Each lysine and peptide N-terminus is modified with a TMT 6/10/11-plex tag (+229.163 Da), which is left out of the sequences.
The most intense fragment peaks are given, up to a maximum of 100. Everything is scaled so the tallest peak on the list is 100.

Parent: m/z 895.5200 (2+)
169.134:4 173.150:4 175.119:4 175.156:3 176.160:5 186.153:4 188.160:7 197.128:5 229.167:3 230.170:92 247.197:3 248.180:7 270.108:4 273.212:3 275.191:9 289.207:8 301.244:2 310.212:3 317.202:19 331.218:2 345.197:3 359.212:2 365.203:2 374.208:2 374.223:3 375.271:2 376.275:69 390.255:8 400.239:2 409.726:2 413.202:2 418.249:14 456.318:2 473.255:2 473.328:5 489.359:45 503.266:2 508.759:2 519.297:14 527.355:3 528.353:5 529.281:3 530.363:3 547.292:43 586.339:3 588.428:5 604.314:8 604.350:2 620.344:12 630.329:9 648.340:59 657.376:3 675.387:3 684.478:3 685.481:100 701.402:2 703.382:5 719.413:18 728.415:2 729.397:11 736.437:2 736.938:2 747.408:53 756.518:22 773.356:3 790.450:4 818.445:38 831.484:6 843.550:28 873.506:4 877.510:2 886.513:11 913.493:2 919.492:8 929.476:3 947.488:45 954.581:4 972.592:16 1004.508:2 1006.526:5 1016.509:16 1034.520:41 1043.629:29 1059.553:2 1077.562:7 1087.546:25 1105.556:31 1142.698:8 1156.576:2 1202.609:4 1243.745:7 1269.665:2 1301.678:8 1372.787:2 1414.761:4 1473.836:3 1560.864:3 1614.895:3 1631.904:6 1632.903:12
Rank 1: STETVAESAPVLK (0.99)
Formula: C73[13C]8H138N16[15N]2O26
Error: +0.9 ppm
Matched intensity: 84%
Cleavages seen: 12 of 12
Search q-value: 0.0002
Taxon: Drosophila melanogaster
Observed mass: 1789.025 Da
Order not fixed by the main ion series: none
What each peak is: 685.481 (y4), 230.170 (tag ion), 376.275 (y1), 648.340 (b4), 747.408 (b5), 947.488 (b7), 489.359 (y2), 547.292 (b3), 1034.520 (b8), 818.445 (b6), 1105.556 (b9), 1043.629 (y8), 843.550 (y6), 1087.546 (b9-H2O), 756.518 (y5), 317.202 (b1), 719.413 (a5), 972.592 (y7), 1016.509 (b8-H2O), 519.297 (a3), 418.249 (b2), 620.344 (a4), 886.513 (prec-H2O++), 729.397 (b5-H2O), 630.329 (b4-H2O), 1142.698 (y9), 289.207 (a1), 1301.678 (b11), 919.492 (a7), 390.255 (a2), 1243.745 (y10), 1077.562 (a9), 197.128 (internal PV), 1006.526 (a8), 588.428 (y3), 1202.609 (b10), 169.134 (internal PV-CO), 790.450 (a6), 954.581 (y7-H2O), 1414.761 (b12), 310.212 (internal PVL), 1473.836 (y12), 929.476 (b7-H2O), 529.281 (b3-H2O), 400.239 (b2-H2O), 728.415 (y12-H2O++), 1372.787 (y11)

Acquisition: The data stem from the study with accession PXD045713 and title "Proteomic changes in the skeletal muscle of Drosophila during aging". The sample analysed here came from Drosophila melanogaster. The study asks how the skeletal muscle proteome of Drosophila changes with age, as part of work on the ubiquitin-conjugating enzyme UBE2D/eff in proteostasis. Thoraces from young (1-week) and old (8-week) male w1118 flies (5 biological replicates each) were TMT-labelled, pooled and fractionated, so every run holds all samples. The sample: run type: fraction series; strain: w1118; material: thorax (skeletal muscle), male; mixed conditions: age 1 week and 8 weeks; fraction: 11. The protease here was trypsin. Which instrument and fragmentation? Orbitrap Fusion and HCD.